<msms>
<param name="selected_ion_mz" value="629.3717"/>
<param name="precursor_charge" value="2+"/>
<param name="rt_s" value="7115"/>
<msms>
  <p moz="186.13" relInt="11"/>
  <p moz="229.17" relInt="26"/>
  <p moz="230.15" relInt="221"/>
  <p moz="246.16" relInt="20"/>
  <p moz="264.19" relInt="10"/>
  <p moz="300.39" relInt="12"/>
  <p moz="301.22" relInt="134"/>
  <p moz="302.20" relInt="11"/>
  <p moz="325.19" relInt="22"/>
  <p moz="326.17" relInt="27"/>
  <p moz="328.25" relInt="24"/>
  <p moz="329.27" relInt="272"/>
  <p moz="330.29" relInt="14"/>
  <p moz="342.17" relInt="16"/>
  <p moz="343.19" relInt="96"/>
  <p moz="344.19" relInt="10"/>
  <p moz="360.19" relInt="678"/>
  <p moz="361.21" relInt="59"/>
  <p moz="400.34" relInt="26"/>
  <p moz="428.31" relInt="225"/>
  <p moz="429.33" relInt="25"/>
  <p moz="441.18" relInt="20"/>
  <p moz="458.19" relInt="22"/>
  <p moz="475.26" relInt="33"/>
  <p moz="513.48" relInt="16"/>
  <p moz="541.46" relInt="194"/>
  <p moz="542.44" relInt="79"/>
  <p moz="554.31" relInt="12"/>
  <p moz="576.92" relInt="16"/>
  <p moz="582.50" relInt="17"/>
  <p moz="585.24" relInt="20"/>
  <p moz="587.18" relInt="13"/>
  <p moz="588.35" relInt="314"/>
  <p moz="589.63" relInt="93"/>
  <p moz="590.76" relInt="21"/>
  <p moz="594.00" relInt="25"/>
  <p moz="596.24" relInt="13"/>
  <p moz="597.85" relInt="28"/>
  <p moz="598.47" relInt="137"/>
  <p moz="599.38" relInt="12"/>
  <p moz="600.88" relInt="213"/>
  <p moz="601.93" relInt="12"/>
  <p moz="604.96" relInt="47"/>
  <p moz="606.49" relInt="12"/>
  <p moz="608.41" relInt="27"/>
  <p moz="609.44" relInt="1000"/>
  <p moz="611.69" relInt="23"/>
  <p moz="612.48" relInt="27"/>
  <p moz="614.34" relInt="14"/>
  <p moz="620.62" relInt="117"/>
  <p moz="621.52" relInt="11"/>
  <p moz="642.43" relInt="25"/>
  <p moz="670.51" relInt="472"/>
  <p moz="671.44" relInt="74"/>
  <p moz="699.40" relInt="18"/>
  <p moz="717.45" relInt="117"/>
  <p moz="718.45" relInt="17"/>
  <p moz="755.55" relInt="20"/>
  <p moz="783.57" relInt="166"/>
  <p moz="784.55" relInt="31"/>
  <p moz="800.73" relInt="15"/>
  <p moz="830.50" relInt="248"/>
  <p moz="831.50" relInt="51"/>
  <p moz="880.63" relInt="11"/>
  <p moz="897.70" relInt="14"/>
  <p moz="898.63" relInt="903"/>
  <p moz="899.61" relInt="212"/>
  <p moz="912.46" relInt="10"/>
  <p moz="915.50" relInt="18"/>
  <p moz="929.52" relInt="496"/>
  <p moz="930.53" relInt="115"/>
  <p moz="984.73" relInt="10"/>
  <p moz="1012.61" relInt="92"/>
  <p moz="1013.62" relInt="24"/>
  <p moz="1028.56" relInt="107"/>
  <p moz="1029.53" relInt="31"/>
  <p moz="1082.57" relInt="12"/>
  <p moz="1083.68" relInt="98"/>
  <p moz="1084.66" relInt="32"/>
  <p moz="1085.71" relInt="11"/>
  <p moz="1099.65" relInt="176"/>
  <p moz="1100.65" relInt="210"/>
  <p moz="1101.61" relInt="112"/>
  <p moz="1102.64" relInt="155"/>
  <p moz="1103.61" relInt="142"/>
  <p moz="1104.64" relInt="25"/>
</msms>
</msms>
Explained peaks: y2 +AR 246.16 | y3 +N 360.19 | y4 +D 475.26 | y5 +I 588.35 | y6 +E 717.45 | y7 +L 830.50 | y8 +V 929.52 | b1 +[+229.1629]-V 329.27 | b2 +V 428.31 | b3 +L 541.46 | b4 +E 670.51 | b5 +I 783.57 | b6 +D 898.63 | b7 +N 1012.61 | b8 +A 1083.68 | y3-NH3 343.19 | y4-NH3 458.19 | a1 301.22 | a2 400.34 | a4 642.43 | a5 755.55 | p-H2O^2 620.62 | y3+i 361.21 | b2+i 429.33 | b3+i 542.44 | b4+i 671.44 | y6+i 718.45 | b5+i 784.55 | y7+i 831.50 | b6+i 899.61 | y8+i 930.53 | b7+i 1013.62 | b8+i 1084.66
Best hit: [+229.1629]-VVLEIDNAR 0.99
PTMs: a TMT 6/10/11-plex tag on the N-terminus
Elemental formula: C52[13C]4H97N14[15N]O17
Precursor error: -0.2 ppm
Cleavages seen: 8 of 8
Taxon: Mus musculus
Precursor neutral mass: 1256.729 Da
Residues whose order the peaks leave open: none

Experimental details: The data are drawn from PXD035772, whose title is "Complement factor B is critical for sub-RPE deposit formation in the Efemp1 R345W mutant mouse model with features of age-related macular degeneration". The sample was sourced from Mus musculus. The digesting enzyme was trypsin. These are CID spectra acquired on Orbitrap Fusion Lumos. Fragments were measured at unit resolution, so match them within 0.5 m/z.